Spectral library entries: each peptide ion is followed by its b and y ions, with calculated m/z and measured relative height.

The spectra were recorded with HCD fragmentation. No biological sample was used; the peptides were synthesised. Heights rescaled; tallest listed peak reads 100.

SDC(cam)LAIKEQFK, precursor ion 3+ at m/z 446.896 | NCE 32
[147.113,34] [y1]|[203.066,45] [b2]|[294.181,33] [y2]|
[340.192,18] [y5(2+)]|[363.097,20] [b3]|[396.734,23] [y6(2+)]|
[422.240,24] [y3]|[432.253,51] [y7(2+)]|[476.181,5] [b4]|
[488.795,38] [y8(2+)]|[547.218,5] [b5]|[551.282,67] [y4]|
[568.810,61] [y9(2+)]|[626.324,37] [y10(2+)]|[679.377,100] [y5]|
[792.461,54] [y6]|[863.499,98] [y7]|[976.583,18] [y8]

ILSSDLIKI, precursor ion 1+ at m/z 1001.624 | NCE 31
[227.175,24] [b2]|[260.197,30] [y2]|[314.207,8] [b3]|
[373.281,11] [y3]|[486.365,10] [y4]|[516.266,100] [b5]|
[629.350,68] [b6]|[688.424,4] [y6]|[742.435,15] [b7]|
[775.456,9] [y7]|[888.540,12] [y8]

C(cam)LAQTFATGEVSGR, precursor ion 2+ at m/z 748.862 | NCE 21
[175.119,6] [y1]|[232.140,12] [y2]|[274.122,81] [b2]|
[319.172,34] [y3]|[345.159,79] [b3]|[418.241,21] [y4]|
[462.233,1] [y9(2+)]|[473.218,49] [b4]|[547.283,13] [y5]|
[574.265,40] [b5]|[576.786,4] [y11(2+)]|[604.305,53] [y6]|
[612.304,12] [y12(2+)]|[668.846,3] [y13(2+)]|[705.353,74] [y7]|
[721.334,28] [b6]|[776.390,93] [y8]|[792.371,21] [b7]|
[893.419,13] [b8]|[923.458,90] [y9]|[950.440,3] [b9]|
[1024.506,100] [y10]|[1079.483,7] [b10]|[1152.564,59] [y11]|
[1178.551,10] [b11]|[1223.601,79] [y12]|[1265.583,3] [b12]

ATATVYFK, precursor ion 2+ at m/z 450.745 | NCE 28
[147.113,6] [y1]|[173.092,43] [b2]|[294.181,19] [y2]|
[329.184,1] [y5(2+)]|[345.177,1] [b4]|[415.226,3] [y7(2+)]|
[457.245,25] [y3]|[556.313,18] [y4]|[657.361,46] [y5]|
[728.398,100] [y6]|[829.445,16] [y7]

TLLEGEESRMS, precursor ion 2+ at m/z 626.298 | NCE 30
[215.139,100] [b2]|[237.090,2] [y2]|[328.223,18] [b3]|
[393.191,3] [y3]|[457.266,5] [b4]|[462.690,1] [y8(2+)]|
[480.223,14] [y4]|[508.256,2] [b9(2+)]|[519.232,10] [y9(2+)]|
[575.774,1] [y10(2+)]|[609.266,14] [y5]|[738.309,8] [y6]|
[795.330,82] [y7]|[924.373,67] [y8]|[1015.505,2] [b9]|
[1037.457,60] [y9]|[1150.541,1] [y10]

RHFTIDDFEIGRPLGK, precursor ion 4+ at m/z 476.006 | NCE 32
[147.113,44] [y1]|[147.587,8] [b2(2+)]|[159.113,5] [y3(2+)]|
[204.134,19] [y2]|[221.121,23] [b3(2+)]|[271.645,46] [b4(2+)]|
[294.167,72] [b2]|[317.218,3] [y3]|[328.187,4] [b5(2+)]|
[370.742,36] [y7(2+)]|[385.701,22] [b6(2+)]|[414.271,20] [y4]|
[435.264,17] [y8(2+)]|[441.236,35] [b3]|[443.214,44] [b7(2+)]|
[496.585,5] [b12(3+)]|[508.798,40] [y9(2+)]|[516.749,5] [b8(2+)]|
[542.283,82] [b4]|[566.311,46] [y10(2+)]|[581.270,7] [b9(2+)]|
[623.825,77] [y11(2+)]|[627.394,100] [y6]|[655.367,8] [b5]|
[680.367,26] [y12(2+)]|[730.891,11] [y13(2+)]|[740.478,65] [y7]|
[770.394,8] [b6]|[869.520,35] [y8]|[885.421,24] [b7]|
[1016.589,5] [y9]|[1032.490,3] [b8]|[1131.616,7] [y10]|
[1246.643,7] [y11]

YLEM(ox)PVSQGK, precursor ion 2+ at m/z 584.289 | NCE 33
[147.113,3] [y1]|[204.134,12] [y2]|[277.155,38] [b2]|
[308.177,10] [y6(2+)]|[332.193,7] [y3]|[381.694,5] [y7(2+)]|
[406.197,20] [b3]|[419.225,36] [y4]|[446.216,3] [y8(2+)]|
[502.758,4] [y9(2+)]|[518.293,5] [y5]|[553.233,7] [b4]|
[615.346,100] [y6]|[762.381,21] [y7]|[891.424,31] [y8]|
[1004.508,5] [y9]

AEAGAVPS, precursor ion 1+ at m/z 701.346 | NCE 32
[201.087,23] [b2]|[203.103,60] [y2]|[272.124,23] [b3]|
[302.171,14] [y3]|[329.146,33] [b4]|[400.183,100] [b5]|
[499.251,25] [b6]

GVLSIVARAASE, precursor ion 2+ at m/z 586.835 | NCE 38
[148.060,16] [y1]|[157.097,32] [b2]|[235.092,25] [y2]|
[270.181,17] [b3]|[357.213,13] [b4]|[470.297,1] [b5]|
[533.268,13] [y5]|[604.305,46] [y6]|[703.373,100] [y7]|
[796.504,5] [b8]|[816.457,39] [y8]|[867.541,4] [b9]|
[903.489,75] [y9]|[938.578,6] [b10]|[1016.573,17] [y10]|
[1025.610,1] [b11]

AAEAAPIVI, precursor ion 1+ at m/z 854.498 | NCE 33
[132.102,4] [y1]|[143.081,5] [b2]|[231.170,28] [y2]|
[272.124,25] [b3]|[343.161,40] [b4]|[414.198,37] [b5]|
[441.307,100] [y4]|[511.251,17] [b6]|[512.344,10] [y5]|
[624.335,8] [b7]